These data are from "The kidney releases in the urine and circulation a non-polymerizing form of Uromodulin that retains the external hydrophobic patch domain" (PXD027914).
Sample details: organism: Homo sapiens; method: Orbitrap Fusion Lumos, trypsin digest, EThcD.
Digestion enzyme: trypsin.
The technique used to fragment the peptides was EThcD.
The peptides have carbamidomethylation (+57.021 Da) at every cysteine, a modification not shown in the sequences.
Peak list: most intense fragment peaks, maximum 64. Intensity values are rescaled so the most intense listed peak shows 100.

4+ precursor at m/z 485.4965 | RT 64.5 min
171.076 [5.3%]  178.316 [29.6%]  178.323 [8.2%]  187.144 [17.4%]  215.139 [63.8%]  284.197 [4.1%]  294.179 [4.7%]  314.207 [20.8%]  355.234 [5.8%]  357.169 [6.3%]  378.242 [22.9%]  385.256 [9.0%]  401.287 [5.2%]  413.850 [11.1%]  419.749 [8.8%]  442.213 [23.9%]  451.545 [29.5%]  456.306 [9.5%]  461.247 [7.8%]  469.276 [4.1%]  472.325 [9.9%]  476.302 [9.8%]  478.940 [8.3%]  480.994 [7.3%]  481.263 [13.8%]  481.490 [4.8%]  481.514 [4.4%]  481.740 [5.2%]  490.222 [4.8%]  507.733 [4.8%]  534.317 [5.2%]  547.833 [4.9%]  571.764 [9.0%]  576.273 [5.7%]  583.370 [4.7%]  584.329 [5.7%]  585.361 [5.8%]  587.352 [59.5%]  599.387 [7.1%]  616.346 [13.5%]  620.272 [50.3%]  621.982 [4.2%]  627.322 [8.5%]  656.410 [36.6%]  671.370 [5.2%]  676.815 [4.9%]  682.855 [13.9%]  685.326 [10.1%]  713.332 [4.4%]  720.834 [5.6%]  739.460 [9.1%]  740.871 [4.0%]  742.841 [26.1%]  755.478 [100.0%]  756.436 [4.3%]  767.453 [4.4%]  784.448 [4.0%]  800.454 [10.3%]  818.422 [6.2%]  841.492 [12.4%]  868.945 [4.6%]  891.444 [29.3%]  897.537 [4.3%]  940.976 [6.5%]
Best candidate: EGTRDHDVSQNIDALLR
Confidence: very strong, 99%
Matched intensity: 37%
Cleavages seen: 12 of 16
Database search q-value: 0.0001
Neutral mass: 1937.957 Da
Peak annotations:
m/z 294.18: y5++
m/z 357.17: c6++
m/z 401.29: y3
m/z 413.85: b11+++
m/z 451.55: b12+++
m/z 456.31: z4
m/z 461.25: c4
m/z 472.33: y4
m/z 480.99: prec-H2O++++
m/z 507.73: c9++
m/z 571.76: c10++
m/z 576.27: c5
m/z 587.35: y5
m/z 620.27: b11++
m/z 676.82: b12++
m/z 682.86: z12++
m/z 685.33: c12++
m/z 713.33: c6
m/z 742.84: c13++
m/z 818.42: z14++
m/z 868.95: z15++
m/z 891.44: c16++
Another precursor seems to contribute: TIVGLTPIR (2+, m/z 485.31): b2 215.14, b3 314.21, y3 385.26, b6 585.36, y5 599.39, y6 656.41, y7 755.48